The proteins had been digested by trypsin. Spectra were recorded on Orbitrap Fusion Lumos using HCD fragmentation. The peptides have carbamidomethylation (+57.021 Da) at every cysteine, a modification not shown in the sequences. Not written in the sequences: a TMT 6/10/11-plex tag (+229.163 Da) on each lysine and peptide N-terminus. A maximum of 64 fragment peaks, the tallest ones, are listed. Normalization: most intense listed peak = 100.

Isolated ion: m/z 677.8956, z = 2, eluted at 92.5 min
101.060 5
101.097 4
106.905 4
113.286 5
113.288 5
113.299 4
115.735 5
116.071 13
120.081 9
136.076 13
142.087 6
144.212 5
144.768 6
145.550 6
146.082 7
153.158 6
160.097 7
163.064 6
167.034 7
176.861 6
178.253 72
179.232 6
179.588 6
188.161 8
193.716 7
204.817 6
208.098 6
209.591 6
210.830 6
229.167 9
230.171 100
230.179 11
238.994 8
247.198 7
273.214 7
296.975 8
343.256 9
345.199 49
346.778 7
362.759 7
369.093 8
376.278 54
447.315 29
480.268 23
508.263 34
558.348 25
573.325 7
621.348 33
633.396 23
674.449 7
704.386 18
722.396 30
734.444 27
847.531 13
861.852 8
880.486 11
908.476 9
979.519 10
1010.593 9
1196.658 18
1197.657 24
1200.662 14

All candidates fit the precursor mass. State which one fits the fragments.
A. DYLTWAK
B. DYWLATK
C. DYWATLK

A, peptide DYLTWAK. Matched b and y ions by option: 12 for A, 6 for B and 6 for C.

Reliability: 99%
Assignments: 136.076 = imm Y, 230.171 = tag ion, 345.199 = b1, 376.278 = y1, 447.315 = y2, 480.268 = a2, 508.263 = b2, 621.348 = b3, 633.396 = y3, 704.386 = b4-H2O, 722.396 = b4, 734.444 = y4, 847.531 = y5, 880.486 = a5, 908.476 = b5, 979.519 = b6, 1010.593 = y6